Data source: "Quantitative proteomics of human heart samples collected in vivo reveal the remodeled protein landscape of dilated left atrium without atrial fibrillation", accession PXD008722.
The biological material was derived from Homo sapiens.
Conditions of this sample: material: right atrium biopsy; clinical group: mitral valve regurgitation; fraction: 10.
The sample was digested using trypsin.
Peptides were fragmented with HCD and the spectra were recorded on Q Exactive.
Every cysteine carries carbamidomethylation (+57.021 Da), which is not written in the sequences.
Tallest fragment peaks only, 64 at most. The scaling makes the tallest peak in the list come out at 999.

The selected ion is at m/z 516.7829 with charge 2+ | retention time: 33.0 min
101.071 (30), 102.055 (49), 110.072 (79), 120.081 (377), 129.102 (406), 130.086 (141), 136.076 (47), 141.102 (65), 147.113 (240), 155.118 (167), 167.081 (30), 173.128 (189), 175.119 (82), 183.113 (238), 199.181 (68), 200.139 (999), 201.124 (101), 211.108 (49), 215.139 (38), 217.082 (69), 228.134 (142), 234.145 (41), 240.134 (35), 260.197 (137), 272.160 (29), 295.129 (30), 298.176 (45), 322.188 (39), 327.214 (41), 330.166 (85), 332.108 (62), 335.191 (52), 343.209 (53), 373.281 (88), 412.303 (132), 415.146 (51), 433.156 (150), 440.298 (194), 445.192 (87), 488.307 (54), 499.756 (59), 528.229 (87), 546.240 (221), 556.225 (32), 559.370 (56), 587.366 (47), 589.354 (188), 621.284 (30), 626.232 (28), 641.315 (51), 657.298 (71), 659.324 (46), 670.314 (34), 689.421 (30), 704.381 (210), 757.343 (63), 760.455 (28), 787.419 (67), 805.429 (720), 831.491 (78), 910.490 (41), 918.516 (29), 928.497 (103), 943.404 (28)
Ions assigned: 147.113 y1 | 260.197 y2 | 373.281 y3 | 488.307 y4 | 589.354 y5 | 704.381 y6 | 805.429 y7 | 918.516 y8 | 228.134 b2 | 129.102 y1-H2O | 130.086 y1-NH3 | 787.419 y7-H2O | 211.108 b2-NH3 | 528.229 b5-NH3 | 200.139 a2 | 215.139 int(LT) | 217.082 int(TD) | 330.166 int(LTD) | 332.108 int(DTD) | 433.156 int(TDTD) | 445.192 int(DTDL)
Peptide: NLTDTDLIK (99%)
Mods: none
Molecular formula: C44H77N11O17
Theoretical neutral mass: 1031.5499 Da
Mass error: +1.3 ppm
Bonds covered: 8 of 8
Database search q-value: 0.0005
From protein: LYR motif-containing protein 1 (LYRM1, O43325)
Position in protein: 53-61
Observed mass: 1031.551 Da
Stretches of unproven order: none
Probable second peptide in the scan: SIAAATSALVK, 2+, precursor 516.31. Ions: 201.124 b2 | 272.160 b3 | 689.421 y7 | 760.455 y8 | 831.491 y9